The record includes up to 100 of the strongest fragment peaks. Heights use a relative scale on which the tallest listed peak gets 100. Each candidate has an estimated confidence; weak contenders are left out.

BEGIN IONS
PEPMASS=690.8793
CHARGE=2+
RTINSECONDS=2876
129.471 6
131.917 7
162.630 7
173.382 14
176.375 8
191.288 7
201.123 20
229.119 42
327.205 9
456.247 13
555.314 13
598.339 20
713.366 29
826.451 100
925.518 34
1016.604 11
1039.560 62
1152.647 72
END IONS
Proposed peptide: VELNVLDFLYR, probability 0.99
PTMs: none
Calculated mass: 1379.7449 Da
Mass error: -0.6 ppm
Explained intensity: 87%
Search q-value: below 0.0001
Stretches of unproven order: V1-E2, F8-R11
What each peak is:
mz,ion
201.123,a2
229.119,b2
327.205,internal LNV
456.247,b4
555.314,b5
598.339,y4
713.366,y5
826.451,y6
925.518,y7
1039.560,y8
1152.647,y9

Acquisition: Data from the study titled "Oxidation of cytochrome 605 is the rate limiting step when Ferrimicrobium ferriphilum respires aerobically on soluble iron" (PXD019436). Organism(s): Ferrimicrobium acidiphilum DSM 19497. Sample conditions: strain: DSM 19497; material: cells. The digestion used trypsin. MS/MS on Orbitrap Fusion, fragmentation by HCD.